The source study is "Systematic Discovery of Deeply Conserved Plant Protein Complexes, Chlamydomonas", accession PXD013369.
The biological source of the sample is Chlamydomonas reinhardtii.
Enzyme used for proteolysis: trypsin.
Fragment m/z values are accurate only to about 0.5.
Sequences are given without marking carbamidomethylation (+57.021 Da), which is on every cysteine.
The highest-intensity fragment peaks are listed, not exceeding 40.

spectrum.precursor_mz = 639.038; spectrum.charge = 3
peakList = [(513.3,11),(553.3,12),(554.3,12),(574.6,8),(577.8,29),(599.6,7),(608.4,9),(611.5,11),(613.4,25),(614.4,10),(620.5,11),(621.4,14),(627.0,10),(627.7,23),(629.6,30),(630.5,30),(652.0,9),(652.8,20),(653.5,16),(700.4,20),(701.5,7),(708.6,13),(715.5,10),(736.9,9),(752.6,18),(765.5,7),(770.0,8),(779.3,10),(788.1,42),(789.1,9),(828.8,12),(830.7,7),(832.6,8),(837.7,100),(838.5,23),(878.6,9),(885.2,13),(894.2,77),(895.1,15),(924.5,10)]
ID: KLVAAQPGLLSHSPEVLR
Confidence in the match: 99%
Modifications: none
Matched intensity: 52%
Cleavages seen: 10 of 17
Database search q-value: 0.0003
Protein match: Uncharacterized protein (CHLRE_17g744897v5, A0A2K3CS08)
Residues: 229-246
Explained peaks:
m/z 613.4: y5
m/z 700.4: y6
m/z 924.5: y8
m/z 752.6: y14^2
m/z 788.1: y15^2
m/z 894.2: y17^2
m/z 611.5: b6
m/z 708.6: b7
m/z 765.5: b8
m/z 878.6: b9
m/z 608.4: b12^2
m/z 652.0: b13^2
m/z 599.6: b12-H2O^2
m/z 837.7: y7 or y16^2
m/z 614.4: y5 iso1
m/z 701.5: y6 iso1